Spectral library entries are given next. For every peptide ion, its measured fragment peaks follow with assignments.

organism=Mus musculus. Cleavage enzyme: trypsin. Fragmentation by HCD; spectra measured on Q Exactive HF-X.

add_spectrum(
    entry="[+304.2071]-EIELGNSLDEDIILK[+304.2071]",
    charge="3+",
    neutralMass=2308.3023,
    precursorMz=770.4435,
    msms=[(110.072, 284), (120.081, 575), (136.076, 194), (159.092, 52), (173.129, 82, "int SL-CO"), (183.150, 320), (184.072, 50, "int NS-H2O"), (201.124, 181, "int SL"), (202.082, 64, "int NS"), (211.145, 379), (229.119, 112, "int LD"), (230.171, 101), (233.181, 123), (241.093, 91, "int GNS-H2O"), (245.077, 124, "int DE"), (259.105, 73, "int GNS"), (260.088, 78), (261.124, 73), (302.655, 184), (302.669, 73), (305.215, 131, "whole tag"), (324.229, 105), (327.167, 90), (334.726, 62), (342.094, 53, "int DED-H2O"), (358.161, 51, "int LDE"), (360.104, 151, "int DED"), (404.284, 113), (434.258, 166, "b1"), (442.277, 125), (451.320, 999, "y1"), (460.205, 68), (473.188, 108, "int LDED"), (503.353, 130), (515.282, 252), (524.285, 185), (547.343, 275, "b2"), (548.375, 72), (555.360, 83), (557.824, 49), (559.273, 59), (560.275, 62), (564.405, 754, "y2"), (581.530, 54), (625.335, 49), (650.423, 63), (653.336, 61), (670.343, 51), (671.344, 145), (675.385, 53), (676.384, 713, "b3"), (677.489, 525, "y3"), (704.360, 51), (789.469, 489, "b4"), (790.572, 65, "y4"), (846.490, 291, "b5"), (932.540, 54, "a6"), (960.467, 50), (960.532, 256, "b6"), (1029.554, 158, "b7-H2O"), (1047.565, 179, "b7"), (1160.635, 52), (1275.678, 87, "b9"), (1519.746, 163, "b11")]
)
Match confidence: near certain, 99%

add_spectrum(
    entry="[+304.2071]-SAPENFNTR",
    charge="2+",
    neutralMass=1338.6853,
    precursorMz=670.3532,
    msms=[(110.072, 189), (112.087, 130, "imm(R-NH3)"), (120.081, 177, "imm(F)"), (136.076, 169), (141.103, 415), (157.097, 101), (158.093, 120, "y1-NH3"), (169.098, 341), (175.119, 467, "y1"), (185.092, 128), (211.479, 159), (230.171, 87), (233.181, 96), (237.124, 80), (238.119, 107), (250.119, 80), (256.130, 110), (268.130, 216), (272.172, 179), (276.167, 88, "y2"), (286.140, 85), (305.214, 84, "whole tag"), (321.156, 88), (339.167, 98), (341.146, 149), (373.184, 123, "y3-NH3"), (392.247, 238, "b1"), (463.284, 324, "b2"), (546.290, 76), (638.358, 116), (651.322, 382, "y5"), (659.376, 119), (689.383, 150, "b4"), (762.411, 136), (763.415, 174), (774.401, 157), (803.424, 221, "b5"), (819.433, 524), (820.436, 821), (860.390, 98, "y7-NH3"), (877.417, 319, "y7"), (948.456, 157, "y8"), (968.481, 99), (982.497, 224), (983.499, 570), (1035.484, 97), (1083.543, 74), (1084.547, 351), (1107.519, 74), (1110.532, 113), (1160.544, 87), (1161.533, 240), (1165.547, 149), (1168.550, 87), (1170.576, 100), (1171.580, 599), (1177.562, 413), (1178.559, 924), (1179.556, 999), (1182.571, 660), (1183.570, 703), (1185.576, 984), (1206.552, 95), (1213.570, 91)]
)
Match confidence: near certain, 99%

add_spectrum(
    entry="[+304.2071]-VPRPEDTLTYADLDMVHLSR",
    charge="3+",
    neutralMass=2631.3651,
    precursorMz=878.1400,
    msms=[(110.072, 965, "imm(H)"), (120.082, 168), (136.077, 208, "imm(Y)"), (169.135, 63), (175.120, 238, "y1"), (223.157, 95, "int HL-CO"), (230.172, 63), (233.130, 75), (233.181, 80), (237.136, 112, "int VH"), (251.152, 156, "int HL"), (262.152, 94, "y2"), (305.217, 72, "whole tag"), (329.226, 70, "b3^2+"), (334.190, 72), (342.132, 69, "int PED"), (375.237, 83, "y3"), (404.289, 274, "b1"), (442.276, 198, "b5^2+"), (451.325, 172), (463.795, 62), (468.282, 83), (495.271, 111, "y4-NH3"), (499.788, 384, "b6^2+"), (503.355, 82), (512.297, 162, "y4"), (555.362, 113), (592.857, 72), (596.288, 65), (606.855, 66, "b8^2+"), (611.366, 77, "y5"), (635.365, 77), (640.418, 102, "b3-NH3"), (648.373, 81, "b9-H2O^2+"), (657.379, 137, "b9^2+"), (738.911, 88, "b10^2+"), (742.407, 694, "y6"), (774.430, 85, "b11^2+"), (814.410, 117), (831.943, 323, "b12^2+"), (836.432, 109), (837.429, 172), (857.435, 149, "y7"), (872.132, 103, "parent-H2O^3+"), (946.000, 455, "b14^2+"), (970.520, 469, "y8"), (998.570, 66, "b6"), (1011.521, 82, "b15^2+"), (1085.548, 192, "y9"), (1115.057, 93, "y19^2+"), (1156.584, 201, "y10"), (1227.122, 106), (1227.620, 194), (1235.632, 477), (1236.131, 999), (1250.127, 81), (1319.649, 137, "y11"), (1420.696, 127, "y12"), (1500.743, 61), (1501.738, 91), (1634.831, 256, "y14"), (1728.856, 68), (1729.854, 85), (1975.955, 108, "y17")]
)
Match confidence: near certain, 99%